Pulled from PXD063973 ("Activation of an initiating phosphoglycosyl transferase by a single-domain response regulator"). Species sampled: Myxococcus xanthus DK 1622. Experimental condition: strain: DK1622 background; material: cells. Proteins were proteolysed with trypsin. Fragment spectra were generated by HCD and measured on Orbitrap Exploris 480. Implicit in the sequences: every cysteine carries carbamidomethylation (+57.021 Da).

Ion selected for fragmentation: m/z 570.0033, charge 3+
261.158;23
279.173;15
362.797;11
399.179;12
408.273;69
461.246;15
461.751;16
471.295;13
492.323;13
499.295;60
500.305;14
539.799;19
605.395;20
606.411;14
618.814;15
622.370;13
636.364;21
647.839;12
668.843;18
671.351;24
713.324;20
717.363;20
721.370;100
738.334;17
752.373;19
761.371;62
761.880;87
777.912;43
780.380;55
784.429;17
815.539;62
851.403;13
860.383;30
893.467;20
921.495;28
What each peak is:
399.179,b3
408.273,y7 2+
471.295,int PLLF
492.323,y4
605.395,y5
780.380,b8
815.539,y7
893.467,b9
ID: NFHIGPGGIPLLFVVK
Chance of being right: 90%
Modified residues: none
Mass error: +0.5 ppm
Backbone bonds with an ion: 5 of 15
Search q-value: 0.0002
Protein: Putative endonuclease Z1 domain-containing protein (MXAN_3602, Q1D6D3)
Measured neutral mass: 1706.988 Da
Residues the ladder does not order: N1-H3, I4-G8, P10-L11, F13-K16
Probable second peptide in the scan: ALADVWEHLGDPVQR (3+, m/z 569.29): y4 499.295, y6 671.351, y7 784.429, y8 921.495